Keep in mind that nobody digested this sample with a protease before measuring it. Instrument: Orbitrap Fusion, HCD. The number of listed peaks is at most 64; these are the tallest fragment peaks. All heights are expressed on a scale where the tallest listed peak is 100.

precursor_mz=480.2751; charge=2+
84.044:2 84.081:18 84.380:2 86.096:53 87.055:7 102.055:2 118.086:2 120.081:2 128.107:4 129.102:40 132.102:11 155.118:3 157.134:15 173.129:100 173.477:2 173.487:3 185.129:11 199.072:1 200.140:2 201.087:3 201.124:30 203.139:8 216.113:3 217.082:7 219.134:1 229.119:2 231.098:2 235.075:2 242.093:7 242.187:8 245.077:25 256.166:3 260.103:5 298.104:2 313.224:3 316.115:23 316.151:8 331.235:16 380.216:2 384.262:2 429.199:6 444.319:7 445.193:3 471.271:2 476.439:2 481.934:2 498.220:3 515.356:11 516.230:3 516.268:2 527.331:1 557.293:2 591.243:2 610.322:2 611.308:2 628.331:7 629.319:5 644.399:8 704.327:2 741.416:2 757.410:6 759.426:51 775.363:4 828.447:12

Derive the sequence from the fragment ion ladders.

Precursor m/z 480.2751, charge 2+, neutral mass 958.536 Da.

y ladder as read from the C-terminus, with water plus a proton (19.018) as the base:
y1 132.102: +113.084 = L/I
y2 203.139: +71.037 = A
y3 331.235: +128.096 = K
y4 444.319: +113.084 = L/I
y5 515.356: +71.037 = A
y6 644.399: +129.043 = E
y7 759.426: +115.027 = D
Step from the last y ion to MH+: 200.12 = possibly L/I + S, or T + V

Reading from the N-terminal end, the b series starts at a proton (1.007):
b2 201.124: +200.117 = possibly L/I + S, or T + V
b3 316.151: +115.027 = D
b4 445.193: +129.042 = E
b5 516.230: +71.037 = A
b6 629.319: +113.089 = L/I
b7 757.410: +128.091 = K
b8 828.447: +71.037 = A
Final b -> MH+ less water: 113.09 = L/I

Combined: [gap 200.117]DEALKAL. These steps give only the mass of each gap. Any L could be I.

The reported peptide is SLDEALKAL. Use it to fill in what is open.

200.117 = SL (calculated 200.116)
The peptide's calculated mass is 958.534 Da.

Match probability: 99%
Peak labels: 84.044 is imm(E-H2O) | 84.081 is imm(K-NH3) | 86.096 is imm(L/I) | 102.055 is imm(E) | 132.102 is y1 | 173.129 is a2 | 185.129 is y2-H2O | 200.140 is KA internal | 201.087 is EA internal | 201.124 is b2 | 203.139 is y2 | 217.082 is DE-CO internal | 229.119 is LD internal | 242.187 is LK internal | 245.077 is DE internal | 298.104 is DEA-H2O internal | 313.224 is y3-H2O | 316.115 is DEA internal | 316.151 is b3 | 331.235 is y3 | 380.216 is y7++ | 384.262 is ALKA internal | 429.199 is LDEA internal | 444.319 is y4 | 445.193 is b4 | 471.271 is p-H2O++ | 498.220 is b5-H2O | 515.356 is y5 | 516.230 is b5 | 611.308 is b6-H2O | 629.319 is b6 | 644.399 is y6 | 741.416 is y7-H2O | 757.410 is b7 | 759.426 is y7 | 828.447 is b8